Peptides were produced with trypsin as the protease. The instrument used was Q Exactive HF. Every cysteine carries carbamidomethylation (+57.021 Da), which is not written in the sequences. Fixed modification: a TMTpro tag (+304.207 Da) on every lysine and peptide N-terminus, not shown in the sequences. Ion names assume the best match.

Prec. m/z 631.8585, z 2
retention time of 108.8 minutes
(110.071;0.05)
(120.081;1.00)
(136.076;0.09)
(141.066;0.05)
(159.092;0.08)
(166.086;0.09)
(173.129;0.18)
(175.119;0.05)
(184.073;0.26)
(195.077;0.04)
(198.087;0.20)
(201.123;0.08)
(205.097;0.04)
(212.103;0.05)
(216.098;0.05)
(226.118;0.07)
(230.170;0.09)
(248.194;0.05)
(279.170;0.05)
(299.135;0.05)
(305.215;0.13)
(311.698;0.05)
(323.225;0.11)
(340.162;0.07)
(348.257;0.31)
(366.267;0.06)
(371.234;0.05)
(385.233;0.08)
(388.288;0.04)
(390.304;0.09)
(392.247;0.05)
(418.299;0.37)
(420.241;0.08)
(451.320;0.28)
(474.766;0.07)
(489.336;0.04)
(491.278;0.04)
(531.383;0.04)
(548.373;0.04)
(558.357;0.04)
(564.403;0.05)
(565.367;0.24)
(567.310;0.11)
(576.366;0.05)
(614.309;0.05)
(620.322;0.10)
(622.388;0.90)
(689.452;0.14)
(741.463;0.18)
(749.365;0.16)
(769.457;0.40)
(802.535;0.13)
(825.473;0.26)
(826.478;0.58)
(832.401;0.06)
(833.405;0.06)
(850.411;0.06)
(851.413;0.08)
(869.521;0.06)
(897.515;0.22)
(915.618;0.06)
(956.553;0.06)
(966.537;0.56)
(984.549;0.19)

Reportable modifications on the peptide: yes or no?
No reportable modification.

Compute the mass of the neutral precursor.
Taking the proton mass 1.00728 off the m/z and then multiplying by 2 gives 1261.702 Da.

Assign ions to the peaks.
166.09 (y1+ +F); 279.17 (y2+ +I); 418.30 (b1+ +L); 565.37 (b2+ +F); 622.39 (b3+ +G); 769.46 (b4+ +F); 826.48 (b5+ +G); 897.52 (b6+ +A); 984.55 (b7+ +S); 966.54 (b7-H2O+); 390.30 (a1+); 741.46 (a4+); 869.52 (a6+); 956.55 (a7+); 173.13 (SI-CO internal); 198.09 (GAS-H2O internal); 201.12 (SI internal); 205.10 (FG internal); 216.10 (GAS internal); 120.08 (F immonium); 305.22 (whole tag)

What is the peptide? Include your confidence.
- LFGFGASIF [high]

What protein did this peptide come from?
Protein piccolo (Pclo, Q9JKS6), residues 882 to 890.

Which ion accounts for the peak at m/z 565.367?
m/z 565.367 is due to b2+, that is, the first 2 residues (LF), charge 1+.